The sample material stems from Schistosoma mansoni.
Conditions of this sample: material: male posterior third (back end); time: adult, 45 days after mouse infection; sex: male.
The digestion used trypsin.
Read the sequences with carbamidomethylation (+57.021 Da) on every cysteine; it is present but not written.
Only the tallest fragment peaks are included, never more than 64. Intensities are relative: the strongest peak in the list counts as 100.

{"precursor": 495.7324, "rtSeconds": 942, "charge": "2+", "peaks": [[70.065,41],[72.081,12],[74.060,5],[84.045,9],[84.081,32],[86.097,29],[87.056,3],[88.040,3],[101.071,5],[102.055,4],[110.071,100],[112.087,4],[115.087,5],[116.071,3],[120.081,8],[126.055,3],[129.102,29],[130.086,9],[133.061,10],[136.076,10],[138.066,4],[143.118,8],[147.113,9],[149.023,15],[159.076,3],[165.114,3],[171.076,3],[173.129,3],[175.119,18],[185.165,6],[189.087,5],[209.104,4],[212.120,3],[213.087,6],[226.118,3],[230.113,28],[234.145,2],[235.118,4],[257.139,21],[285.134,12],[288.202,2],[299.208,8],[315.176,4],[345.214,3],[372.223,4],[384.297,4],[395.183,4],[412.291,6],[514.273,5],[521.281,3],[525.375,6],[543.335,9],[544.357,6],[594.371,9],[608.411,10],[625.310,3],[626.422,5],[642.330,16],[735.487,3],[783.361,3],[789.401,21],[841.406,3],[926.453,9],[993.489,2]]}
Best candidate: HFQQM[Oxidation]GAR
Conf.: 90%
Mods: oxidation on M5
Calculated monoisotopic mass: 989.4501 Da
Cleavages seen: 2 of 7
Stretches of unproven order: H1-F2, Q3-A7
Explained peaks:
ion	m/z
y1	175.119
b2	285.134
y5-CH4SO	514.273
y6-CH4SO	642.330
y7-CH4SO	789.401
b3-H2O	395.183
a2	257.139
Q-NH3 immonium	84.045
Q immonium	101.071
H immonium	110.071
R-NH3 immonium	112.087
F immonium	120.081